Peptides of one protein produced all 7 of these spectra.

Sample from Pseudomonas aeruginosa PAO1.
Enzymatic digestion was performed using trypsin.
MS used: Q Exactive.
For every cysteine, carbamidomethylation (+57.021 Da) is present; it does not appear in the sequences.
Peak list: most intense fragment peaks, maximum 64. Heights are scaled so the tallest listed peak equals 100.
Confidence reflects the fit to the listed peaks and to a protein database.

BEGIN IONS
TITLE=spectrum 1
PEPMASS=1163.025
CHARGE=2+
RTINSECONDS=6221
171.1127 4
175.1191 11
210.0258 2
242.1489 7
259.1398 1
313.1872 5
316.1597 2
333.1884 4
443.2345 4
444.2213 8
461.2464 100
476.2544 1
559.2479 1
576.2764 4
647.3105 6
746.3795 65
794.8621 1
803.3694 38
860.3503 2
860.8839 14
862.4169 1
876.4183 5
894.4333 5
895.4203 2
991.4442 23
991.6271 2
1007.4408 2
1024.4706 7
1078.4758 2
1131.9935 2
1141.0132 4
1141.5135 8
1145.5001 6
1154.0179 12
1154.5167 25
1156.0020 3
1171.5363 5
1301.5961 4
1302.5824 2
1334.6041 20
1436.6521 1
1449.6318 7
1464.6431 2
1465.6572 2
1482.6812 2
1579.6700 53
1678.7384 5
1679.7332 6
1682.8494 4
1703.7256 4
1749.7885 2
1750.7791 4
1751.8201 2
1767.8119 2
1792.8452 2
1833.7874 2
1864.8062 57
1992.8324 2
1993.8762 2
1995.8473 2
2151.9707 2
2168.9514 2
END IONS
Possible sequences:
  AVAAYEDRDYFYDVADQGTR (confidence 99%)
Fragment assignments:
- 175.1191: y1
- 333.1884: y3
- 461.2464: y4
- 576.2764: y5
- 647.3105: y6
- 746.3795: y7
- 1024.4706: y9
- 1171.5363: y10
- 1334.6041: y11
- 1449.6318: y12
- 803.3694: y13++
- 860.8839: y14++
- 171.1127: b2
- 242.1489: b3
- 313.1872: b4
- 476.2544: b5
- 876.4183: b8
- 991.4442: b9
- 1154.5167: b10
- 1464.6431: b12
- 1579.6700: b13
- 1678.7384: b14
- 1749.7885: b15
- 1864.8062: b16
- 259.1398: y2-NH3
- 316.1597: y3-NH3
- 443.2345: y4-H2O
- 444.2213: y4-NH3
- 559.2479: y5-NH3
- 1007.4408: y9-NH3
- 794.8621: y13-NH3++
- 1703.7256: y14-NH3
- 1995.8473: y16-NH3
- 1436.6521: a12
- 1154.0179: p-H2O++
- 1465.6572: b12 iso1
- 1679.7332: b14 iso1
- 1750.7791: b15 iso1

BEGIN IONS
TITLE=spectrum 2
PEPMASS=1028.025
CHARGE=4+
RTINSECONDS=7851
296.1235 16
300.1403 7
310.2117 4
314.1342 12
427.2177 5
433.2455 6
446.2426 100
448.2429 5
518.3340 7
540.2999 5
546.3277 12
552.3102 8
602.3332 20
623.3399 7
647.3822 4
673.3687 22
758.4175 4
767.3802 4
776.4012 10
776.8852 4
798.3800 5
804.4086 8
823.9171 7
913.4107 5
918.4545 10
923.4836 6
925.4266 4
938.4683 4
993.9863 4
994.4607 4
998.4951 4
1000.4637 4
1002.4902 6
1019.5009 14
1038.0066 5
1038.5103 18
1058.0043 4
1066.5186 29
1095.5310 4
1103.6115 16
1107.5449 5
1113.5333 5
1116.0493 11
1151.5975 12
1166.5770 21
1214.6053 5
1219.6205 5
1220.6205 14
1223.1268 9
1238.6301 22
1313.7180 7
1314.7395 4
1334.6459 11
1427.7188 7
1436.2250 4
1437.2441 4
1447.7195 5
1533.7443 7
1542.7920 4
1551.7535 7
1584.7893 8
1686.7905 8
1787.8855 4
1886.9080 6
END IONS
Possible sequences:
  LLYGVTEFDLSPDTLLTVGAQYQHIDSITNMAGVPMAK (confidence 99%)
Fragment assignments:
- 446.2426: y4
- 602.3332: y6
- 673.3687: y7
- 804.4086: y8
- 918.4545: y9
- 1019.5009: y10
- 1219.6205: y12
- 1334.6459: y13
- 1447.7195: y14
- 1584.7893: y15
- 938.4683: y17++
- 1002.4902: y18++
- 1038.0066: y19++
- 1066.5186: y20++
- 1116.0493: y21++
- 1166.5770: y22++
- 1223.1268: y23++
- 1436.2250: y27++
- 546.3277: b5
- 647.3822: b6
- 923.4836: b8
- 1038.5103: b9
- 1151.5975: b10
- 1238.6301: b11
- 1551.7535: b14
- 993.9863: y18-NH3++
- 1058.0043: y20-NH3++
- 1107.5449: y21-NH3++
- 1214.6053: y23-NH3++
- 1427.7188: y27-NH3++
- 758.4175: b7-H2O
- 1220.6205: b11-H2O
- 1533.7443: b14-H2O
- 518.3340: a5
- 296.1235: int. PDT-H2O
- 300.1403: int. PMA
- 314.1342: int. PDT
- 427.2177: int. PDTL
- 433.2455: int. LYGV
- 540.2999: int. PDTLL

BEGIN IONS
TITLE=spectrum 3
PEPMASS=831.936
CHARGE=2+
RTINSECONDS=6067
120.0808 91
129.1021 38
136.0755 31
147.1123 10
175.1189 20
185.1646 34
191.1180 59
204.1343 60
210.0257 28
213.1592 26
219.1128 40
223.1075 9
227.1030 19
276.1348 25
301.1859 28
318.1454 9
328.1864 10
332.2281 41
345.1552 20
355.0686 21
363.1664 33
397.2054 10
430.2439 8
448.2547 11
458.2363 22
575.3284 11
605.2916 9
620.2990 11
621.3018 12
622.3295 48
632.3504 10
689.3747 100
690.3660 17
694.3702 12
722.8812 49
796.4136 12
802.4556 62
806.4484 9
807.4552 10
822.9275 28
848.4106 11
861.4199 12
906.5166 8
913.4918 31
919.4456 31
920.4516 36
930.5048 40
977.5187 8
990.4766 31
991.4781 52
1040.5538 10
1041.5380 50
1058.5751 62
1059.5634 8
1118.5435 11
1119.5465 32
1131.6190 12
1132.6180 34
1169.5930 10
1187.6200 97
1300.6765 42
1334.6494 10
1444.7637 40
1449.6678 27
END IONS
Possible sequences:
  AFGSLEQQLGGGWKGK (confidence 99%)
Fragment assignments:
- 147.1123: y1
- 204.1343: y2
- 332.2281: y3
- 575.3284: y5
- 632.3504: y6
- 689.3747: y7
- 802.4556: y8
- 930.5048: y9
- 1058.5751: y10
- 1187.6200: y11
- 694.3702: y13++
- 1444.7637: y14
- 722.8812: y14++
- 796.4136: y15++
- 219.1128: b2
- 276.1348: b3
- 363.1664: b4
- 605.2916: b6
- 861.4199: b8
- 129.1021: y1-H2O
- 913.4918: y9-NH3
- 1041.5380: y10-NH3
- 1169.5930: y11-H2O
- 345.1552: b4-H2O
- 458.2363: b5-H2O
- 191.1180: a2
- 822.9275: p-H2O++
- 120.0808: F immonium
Probably co-isolated: YSDNGTSVSSVNFPEVALPSHPGK [z=3] - y3 301.1859, y6 622.3295, y8 806.4484, y11 1131.6190

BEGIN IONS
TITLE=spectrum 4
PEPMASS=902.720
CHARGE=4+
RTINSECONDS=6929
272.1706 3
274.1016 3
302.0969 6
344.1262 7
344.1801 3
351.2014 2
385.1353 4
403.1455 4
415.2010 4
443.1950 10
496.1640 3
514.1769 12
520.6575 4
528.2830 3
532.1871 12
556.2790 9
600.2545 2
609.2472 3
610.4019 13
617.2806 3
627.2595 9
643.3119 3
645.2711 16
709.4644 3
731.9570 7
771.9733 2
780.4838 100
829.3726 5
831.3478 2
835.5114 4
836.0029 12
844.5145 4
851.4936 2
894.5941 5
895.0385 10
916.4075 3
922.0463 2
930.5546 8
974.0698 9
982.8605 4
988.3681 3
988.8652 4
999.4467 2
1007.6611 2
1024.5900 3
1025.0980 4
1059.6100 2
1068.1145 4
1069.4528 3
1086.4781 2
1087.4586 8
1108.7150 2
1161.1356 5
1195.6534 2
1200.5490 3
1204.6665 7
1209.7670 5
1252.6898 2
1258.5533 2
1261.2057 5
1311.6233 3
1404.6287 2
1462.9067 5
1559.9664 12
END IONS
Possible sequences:
  DGETELPDMVISGESTSATQPPGVTTLGKVPLKPR (confidence 99%)
Fragment assignments:
- 272.1706: y2
- 610.4019: y5
- 709.4644: y6
- 894.5941: y8
- 1007.6611: y9
- 1108.7150: y10
- 1209.7670: y11
- 1462.9067: y14
- 731.9570: y14++
- 1559.9664: y15
- 780.4838: y15++
- 520.6575: y15+++
- 844.5145: y16++
- 895.0385: y17++
- 930.5546: y18++
- 974.0698: y19++
- 1024.5900: y20++
- 1068.1145: y21++
- 1161.1356: y23++
- 1204.6665: y24++
- 1261.2057: y25++
- 302.0969: b3
- 403.1455: b4
- 532.1871: b5
- 645.2711: b6
- 1087.4586: b10
- 1200.5490: b11
- 771.9733: y15-NH3++
- 835.5114: y16-H2O++
- 836.0029: y16-NH3++
- 922.0463: y18-NH3++
- 1059.6100: y21-NH3++
- 1195.6534: y24-H2O++
- 1252.6898: y25-NH3++
- 385.1353: b4-H2O
- 514.1769: b5-H2O
- 627.2595: b6-H2O
- 1069.4528: b10-H2O
- 274.1016: a3
- 617.2806: a6
- 344.1262: int. PDM
- 344.1801: int. TEL
- 351.2014: int. PPGV
- 443.1950: int. PDMV
- 556.2790: int. PDMVI
- 643.3119: int. PDMVIS
- 1025.0980: y20++ iso1

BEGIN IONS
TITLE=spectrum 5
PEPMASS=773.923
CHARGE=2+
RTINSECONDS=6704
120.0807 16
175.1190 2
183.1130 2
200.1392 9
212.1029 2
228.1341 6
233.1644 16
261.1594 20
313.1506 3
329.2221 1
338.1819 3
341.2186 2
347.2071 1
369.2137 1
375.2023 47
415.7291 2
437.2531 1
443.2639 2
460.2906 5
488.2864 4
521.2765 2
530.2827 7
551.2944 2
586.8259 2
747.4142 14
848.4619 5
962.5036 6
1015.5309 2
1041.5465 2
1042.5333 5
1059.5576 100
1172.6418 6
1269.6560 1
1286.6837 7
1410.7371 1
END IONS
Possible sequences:
  FLNLPNTPVNVYR (confidence 99%)
Fragment assignments:
- 175.1190: y1
- 338.1819: y2
- 437.2531: y3
- 551.2944: y4
- 747.4142: y6
- 848.4619: y7
- 962.5036: y8
- 1059.5576: y9
- 530.2827: y9++
- 1172.6418: y10
- 586.8259: y10++
- 1286.6837: y11
- 261.1594: b2
- 375.2023: b3
- 488.2864: b4
- 415.7291: y7-H2O++
- 1041.5465: y9-H2O
- 1042.5333: y9-NH3
- 521.2765: y9-H2O++
- 1269.6560: y11-NH3
- 233.1644: a2
- 347.2071: a3
- 460.2906: a4
- 200.1392: int. LN-CO
- 212.1029: int. PN
- 228.1341: int. LN
- 313.1506: int. PNT
- 341.2186: int. LNL
- 120.0807: F immonium

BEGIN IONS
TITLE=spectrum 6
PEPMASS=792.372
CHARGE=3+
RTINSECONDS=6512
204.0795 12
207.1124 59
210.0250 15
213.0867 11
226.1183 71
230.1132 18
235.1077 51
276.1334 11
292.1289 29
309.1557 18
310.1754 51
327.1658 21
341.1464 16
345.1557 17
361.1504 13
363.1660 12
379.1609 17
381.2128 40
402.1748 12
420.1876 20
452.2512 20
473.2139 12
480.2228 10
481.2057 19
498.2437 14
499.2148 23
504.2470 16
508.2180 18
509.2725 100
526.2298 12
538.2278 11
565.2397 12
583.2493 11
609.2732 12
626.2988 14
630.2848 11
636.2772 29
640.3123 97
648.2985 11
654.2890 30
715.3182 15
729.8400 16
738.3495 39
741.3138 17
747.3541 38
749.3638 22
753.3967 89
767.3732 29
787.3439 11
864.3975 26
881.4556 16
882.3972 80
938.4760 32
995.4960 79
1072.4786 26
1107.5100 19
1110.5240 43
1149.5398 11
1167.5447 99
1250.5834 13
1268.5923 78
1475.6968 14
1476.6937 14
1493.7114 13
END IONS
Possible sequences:
  YAGSFGAIDPQTGDGGQLMGAAYK (confidence 99%)
Fragment assignments:
- 310.1754: y2
- 381.2128: y3
- 452.2512: y4
- 509.2725: y5
- 640.3123: y6
- 753.3967: y7
- 881.4556: y8
- 938.4760: y9
- 995.4960: y10
- 1110.5240: y11
- 1167.5447: y12
- 1268.5923: y13
- 1493.7114: y15
- 747.3541: y15++
- 235.1077: b2
- 292.1289: b3
- 379.1609: b4
- 526.2298: b5
- 583.2493: b6
- 654.2890: b7
- 767.3732: b8
- 882.3972: b9
- 1107.5100: b11
- 1149.5398: y12-H2O
- 1250.5834: y13-H2O
- 1475.6968: y15-H2O
- 738.3495: y15-H2O++
- 361.1504: b4-H2O
- 508.2180: b5-H2O
- 565.2397: b6-H2O
- 636.2772: b7-H2O
- 749.3638: b8-H2O
- 207.1124: a2
- 213.0867: int. DP
- 226.1183: int. PQ
- 230.1132: int. QT
- 276.1334: int. FGA
- 309.1557: int. PQT-H2O
- 327.1658: int. PQT
- 341.1464: int. DPQ
- 363.1660: int. AGSF
- 499.2148: int. PQTGD
- 1476.6937: y15-H2O iso1

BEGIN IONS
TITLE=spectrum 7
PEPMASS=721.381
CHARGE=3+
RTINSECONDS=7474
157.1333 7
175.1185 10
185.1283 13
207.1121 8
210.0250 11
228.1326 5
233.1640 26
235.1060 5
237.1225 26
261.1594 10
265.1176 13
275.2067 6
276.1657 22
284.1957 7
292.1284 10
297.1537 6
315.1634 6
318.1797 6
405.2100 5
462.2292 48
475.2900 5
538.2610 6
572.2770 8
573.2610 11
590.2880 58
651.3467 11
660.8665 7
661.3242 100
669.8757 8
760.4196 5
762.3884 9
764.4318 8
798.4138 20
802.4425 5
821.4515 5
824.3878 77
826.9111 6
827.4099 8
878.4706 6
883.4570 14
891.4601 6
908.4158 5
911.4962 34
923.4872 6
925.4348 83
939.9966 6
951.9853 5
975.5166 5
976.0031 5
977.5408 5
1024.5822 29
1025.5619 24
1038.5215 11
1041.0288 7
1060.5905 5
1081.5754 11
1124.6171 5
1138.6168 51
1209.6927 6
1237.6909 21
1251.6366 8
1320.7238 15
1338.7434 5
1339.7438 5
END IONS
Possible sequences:
  LFGLTHELLGGVTYAQGETR (confidence 99%)
Fragment assignments:
- 175.1185: y1
- 276.1657: y2
- 405.2100: y3
- 462.2292: y4
- 590.2880: y5
- 661.3242: y6
- 824.3878: y7
- 925.4348: y8
- 1251.6366: y12
- 261.1594: b2
- 318.1797: b3
- 798.4138: b7
- 911.4962: b8
- 1024.5822: b9
- 1138.6168: b11
- 1237.6909: b12
- 1338.7434: b13
- 669.8757: b13++
- 572.2770: y5-H2O
- 573.2610: y5-NH3
- 908.4158: y8-NH3
- 1320.7238: b13-H2O
- 660.8665: b13-H2O++
- 233.1640: a2
- 1209.6927: a12
- 207.1121: int. YA-CO
- 228.1326: int. LGG
- 235.1060: int. YA
- 237.1225: int. TY-CO
- 265.1176: int. TY
- 284.1957: int. LLG
- 315.1634: int. GGVT
- 1339.7438: b13 iso1

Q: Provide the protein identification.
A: Fe(3+)-pyochelin receptor (fptA, P42512).

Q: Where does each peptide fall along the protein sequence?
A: DGETELPDMVISGESTSATQPPGVTTLGKVPLKPR (43-77), AVAAYEDRDYFYDVADQGTR (221-240), LLYGVTEFDLSPDTLLTVGAQYQHIDSITNMAGVPMAK (241-278), AFGSLEQQLGGGWKGK (305-320), YAGSFGAIDPQTGDGGQLMGAAYK (334-357), LFGLTHELLGGVTYAQGETR (375-394), FLNLPNTPVNVYR (400-412).

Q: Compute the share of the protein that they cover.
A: Sequence coverage is 23% (166 of 720 residues).